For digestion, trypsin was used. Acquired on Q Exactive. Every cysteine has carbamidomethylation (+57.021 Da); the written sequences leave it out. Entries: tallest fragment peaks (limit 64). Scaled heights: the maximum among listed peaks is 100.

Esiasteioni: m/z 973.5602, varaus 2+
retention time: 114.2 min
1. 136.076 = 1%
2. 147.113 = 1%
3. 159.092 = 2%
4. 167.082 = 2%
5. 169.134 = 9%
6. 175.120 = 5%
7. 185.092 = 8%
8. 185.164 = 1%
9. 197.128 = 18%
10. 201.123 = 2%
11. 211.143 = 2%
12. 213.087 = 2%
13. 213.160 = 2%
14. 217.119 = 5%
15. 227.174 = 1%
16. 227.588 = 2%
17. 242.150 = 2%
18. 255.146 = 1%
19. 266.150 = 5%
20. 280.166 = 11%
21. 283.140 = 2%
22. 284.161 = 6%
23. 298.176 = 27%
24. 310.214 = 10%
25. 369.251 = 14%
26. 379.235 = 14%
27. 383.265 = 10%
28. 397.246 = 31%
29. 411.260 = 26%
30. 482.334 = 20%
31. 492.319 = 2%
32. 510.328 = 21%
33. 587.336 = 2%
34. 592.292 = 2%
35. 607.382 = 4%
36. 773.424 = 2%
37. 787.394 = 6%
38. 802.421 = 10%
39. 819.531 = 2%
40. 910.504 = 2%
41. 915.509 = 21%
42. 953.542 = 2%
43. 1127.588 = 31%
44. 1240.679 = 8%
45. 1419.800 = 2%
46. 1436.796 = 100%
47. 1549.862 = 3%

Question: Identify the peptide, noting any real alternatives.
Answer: VPSLIPVLPDIPICTVGR
Est. probability: 0.99

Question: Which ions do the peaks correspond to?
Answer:
| m/z | ion |
|---|---|
| 167.082 | PS-H2O internal |
| 169.134 | a2 |
| 175.120 | y1 |
| 185.092 | PS internal |
| 185.164 | VL-CO internal |
| 197.128 | b2 |
| 201.123 | SL internal |
| 211.143 | IP internal |
| 213.087 | PD internal |
| 213.160 | VL internal |
| 227.174 | LI internal |
| 266.150 | b3-H2O |
| 280.166 | PSL-H2O internal |
| 284.161 | b3 |
| 298.176 | PSL internal |
| 310.214 | IPV internal |
| 369.251 | a4 |
| 379.235 | b4-H2O |
| 397.246 | b4 |
| 411.260 | PSLI internal |
| 482.334 | a5 |
| 492.319 | b5-H2O |
| 510.328 | b5 |
| 592.292 | y5 |
| 607.382 | b6 |
| 802.421 | y7 |
| 819.531 | b8 |
| 915.509 | y8 |
| 1127.588 | y10 |
| 1240.679 | y11 |
| 1436.796 | y13 |
| 1549.862 | y14 |

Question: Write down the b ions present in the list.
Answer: b2, b3, b4, b5, b6 and b8.